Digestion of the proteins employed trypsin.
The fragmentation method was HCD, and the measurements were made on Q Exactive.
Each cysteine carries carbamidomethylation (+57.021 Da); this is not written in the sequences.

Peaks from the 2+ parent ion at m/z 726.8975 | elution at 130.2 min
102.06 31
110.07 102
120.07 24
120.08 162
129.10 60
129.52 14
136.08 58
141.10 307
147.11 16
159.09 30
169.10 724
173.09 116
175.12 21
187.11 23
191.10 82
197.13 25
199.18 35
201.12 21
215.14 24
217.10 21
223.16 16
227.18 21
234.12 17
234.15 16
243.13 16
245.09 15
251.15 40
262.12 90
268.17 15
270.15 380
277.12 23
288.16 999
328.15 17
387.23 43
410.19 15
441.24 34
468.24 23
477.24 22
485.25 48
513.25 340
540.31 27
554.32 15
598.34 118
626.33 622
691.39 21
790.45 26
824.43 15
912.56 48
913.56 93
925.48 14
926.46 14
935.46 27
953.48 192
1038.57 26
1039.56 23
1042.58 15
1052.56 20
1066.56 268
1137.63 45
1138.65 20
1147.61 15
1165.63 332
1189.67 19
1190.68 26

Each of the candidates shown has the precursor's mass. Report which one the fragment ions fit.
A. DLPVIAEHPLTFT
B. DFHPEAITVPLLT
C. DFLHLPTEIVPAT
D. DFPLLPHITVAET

C - DFLHLPTEIVPAT. The b and y ions that match come to 1 for A, 2 for B, 12 for C and 2 for D.

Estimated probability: 0.99
Peak labels: 120.07 [y1], 191.10 [y2], 288.16 [y3], 387.23 [y4], 1190.68 [y11], 513.25 [b4], 626.33 [b5], 824.43 [b7], 953.48 [b8], 477.24 [b8(2+)], 1066.56 [b9], 1165.63 [b10], 102.06 [y1-18], 173.09 [y2-18], 270.15 [y3-18], 245.09 [b2-18], 935.46 [b8-18], 468.24 [b8-18(2+)], 1147.61 [b10-18], 485.25 [a4], 598.34 [a5], 925.48 [a8], 1038.57 [a9], 1137.63 [a10], 141.10 [int. PA-28], 169.10 [int. PA], 197.13 [int. VP], 215.14 [int. EI-28], 223.16 [int. LH-28], 243.13 [int. EI], 251.15 [int. LH], 268.17 [int. VPA], 328.15 [int. PTE], 441.24 [int. LPTE], 540.31 [int. PTEIV], 110.07 [Imm-H], 120.08 [Imm-F]